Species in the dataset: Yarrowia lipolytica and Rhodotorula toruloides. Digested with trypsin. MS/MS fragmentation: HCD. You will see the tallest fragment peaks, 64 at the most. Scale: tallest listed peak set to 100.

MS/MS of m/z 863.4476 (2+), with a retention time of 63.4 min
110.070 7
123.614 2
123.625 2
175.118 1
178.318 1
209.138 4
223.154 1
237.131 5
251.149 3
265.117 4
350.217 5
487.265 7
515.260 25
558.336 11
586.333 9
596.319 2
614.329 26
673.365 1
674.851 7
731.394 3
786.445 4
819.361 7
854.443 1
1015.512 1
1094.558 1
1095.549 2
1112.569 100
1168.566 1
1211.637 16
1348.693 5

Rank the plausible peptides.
{"TYLHVPNDLDGVNLR": 0.99}

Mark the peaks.
110.070 → immonium H
175.118 → y1
223.154 → LH-CO internal
251.149 → LH internal
265.117 → b2
350.217 → LHV internal
487.265 → a4
515.260 → b4
558.336 → y5
586.333 → a5
596.319 → b5-H2O
614.329 → b5
673.365 → y6
674.851 → y12(2+)
731.394 → y13(2+)
786.445 → y7
854.443 → prec-H2O(2+)
1015.512 → y9
1094.558 → y10-H2O
1095.549 → y10-NH3
1112.569 → y10
1168.566 → b10
1211.637 → y11
1348.693 → y12

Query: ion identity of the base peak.
You are looking at y10 at m/z 1112.569, which corresponds to the last 10 residues (PNDLDGVNLR), charge 1+.